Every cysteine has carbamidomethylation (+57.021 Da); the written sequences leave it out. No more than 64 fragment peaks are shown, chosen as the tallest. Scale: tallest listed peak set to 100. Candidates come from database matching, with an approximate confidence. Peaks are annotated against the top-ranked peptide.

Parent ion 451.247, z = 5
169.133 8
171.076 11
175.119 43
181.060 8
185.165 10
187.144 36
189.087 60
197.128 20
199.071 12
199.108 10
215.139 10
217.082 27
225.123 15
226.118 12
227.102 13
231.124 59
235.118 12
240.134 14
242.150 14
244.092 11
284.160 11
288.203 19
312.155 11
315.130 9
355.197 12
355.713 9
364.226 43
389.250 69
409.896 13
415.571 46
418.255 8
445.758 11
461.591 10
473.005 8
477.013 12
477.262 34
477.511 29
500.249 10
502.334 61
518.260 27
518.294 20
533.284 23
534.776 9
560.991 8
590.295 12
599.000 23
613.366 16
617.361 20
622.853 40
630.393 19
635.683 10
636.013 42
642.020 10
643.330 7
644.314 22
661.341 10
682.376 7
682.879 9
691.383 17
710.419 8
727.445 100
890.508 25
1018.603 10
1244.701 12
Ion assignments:
mz,ion
175.12,y1
288.20,y2
389.25,y3
502.33,y4
630.39,y5
727.45,y6
364.23,y6^2
890.51,y7
445.76,y7^2
1018.60,y8
1244.70,y10
622.85,y10^2
415.57,y10^3
691.38,y11^2
599.00,y15^3
217.08,b2
613.37,y5-NH3
710.42,y6-NH3
355.71,y6-NH3^2
682.38,y11-H2O^2
199.07,b2-H2O
312.16,b3-H2O
189.09,a2
187.14,int(TL-CO)
197.13,int(TL-H2O)
199.11,int(PE-CO)
215.14,int(TL)
226.12,int(PQ)
227.10,int(PE)
235.12,int(HP)
242.15,int(LQ)
244.09,int(QD)
315.13,int(QDA)
355.20,int(PEK)
518.26,int(PEKY)
682.88,y11-H2O^2 13C
Suggested sequence: DTLQDAVKHPEKYPQLTIR - secure
Elemental formula: C100H162N28O31 | Theoretical neutral mass: 2251.1961 Da | Matched intensity: 66% | Bonds covered: 12 of 18 | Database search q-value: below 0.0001 | Species: Aliivibrio salmonicida | Stretches of unproven order: D1-T2, L3-Q4, D5-K8, P10-E11

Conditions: Sample source (organism): Aliivibrio salmonicida LFI1238. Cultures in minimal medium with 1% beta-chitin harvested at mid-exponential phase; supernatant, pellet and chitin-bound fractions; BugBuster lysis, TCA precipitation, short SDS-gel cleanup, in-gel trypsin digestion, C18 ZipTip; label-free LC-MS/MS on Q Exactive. Conditions of this sample: strain: LFI1238; medium: minimal medium with 1% beta-chitin as sole carbon source; time: mid-exponential phase. Enzyme: trypsin. Mass spectrometer Q Exactive, fragmentation HCD.